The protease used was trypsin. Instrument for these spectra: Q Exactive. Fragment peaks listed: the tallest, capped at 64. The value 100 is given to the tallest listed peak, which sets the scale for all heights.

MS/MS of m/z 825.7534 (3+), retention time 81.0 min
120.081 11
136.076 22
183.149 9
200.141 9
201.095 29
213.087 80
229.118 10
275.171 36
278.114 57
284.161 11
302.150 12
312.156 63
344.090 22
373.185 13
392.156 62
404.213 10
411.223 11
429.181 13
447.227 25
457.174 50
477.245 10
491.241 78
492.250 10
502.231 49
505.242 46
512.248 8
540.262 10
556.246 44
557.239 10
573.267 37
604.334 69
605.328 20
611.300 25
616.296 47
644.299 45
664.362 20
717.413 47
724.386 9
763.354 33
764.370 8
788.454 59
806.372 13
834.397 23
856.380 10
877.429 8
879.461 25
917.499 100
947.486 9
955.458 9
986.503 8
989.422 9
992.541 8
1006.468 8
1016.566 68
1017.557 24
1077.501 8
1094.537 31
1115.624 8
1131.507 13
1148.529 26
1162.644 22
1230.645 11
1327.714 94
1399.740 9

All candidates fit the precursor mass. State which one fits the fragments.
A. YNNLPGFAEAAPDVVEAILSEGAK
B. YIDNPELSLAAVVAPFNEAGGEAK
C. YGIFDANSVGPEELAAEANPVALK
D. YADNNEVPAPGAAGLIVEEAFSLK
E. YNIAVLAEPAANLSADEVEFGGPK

The answer is A. Matched b and y ions by option: 20 for A, 1 for B, 0 for C, 0 for D and 1 for E.

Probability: 99%
What each peak is:
ion	m/z
y9+	917.50
y13+	1327.71
internal PD	213.09
y5+	491.24
y6+	604.33
y10+	1016.57
internal PDV	312.16
b3+	392.16
y8+	788.45
b2+	278.11
internal PGFAE	502.23
y7+	717.41
b4+	505.24
internal PGFAEA	573.27
y3+	275.17
b11+	1148.53
imm Y	136.08
y13++	664.36
b11-NH3+	1131.51
b7+	806.37
internal PGFA	373.19
internal PGF	302.15
internal PDVV	411.22
imm F	120.08
y12+	1230.65
internal VE	229.12
y4+	404.21
a4+	477.25
y2-H2O+	200.14
b9-NH3+	989.42
b9+	1006.47
b8+	877.43
b10+	1077.50
y11+	1115.62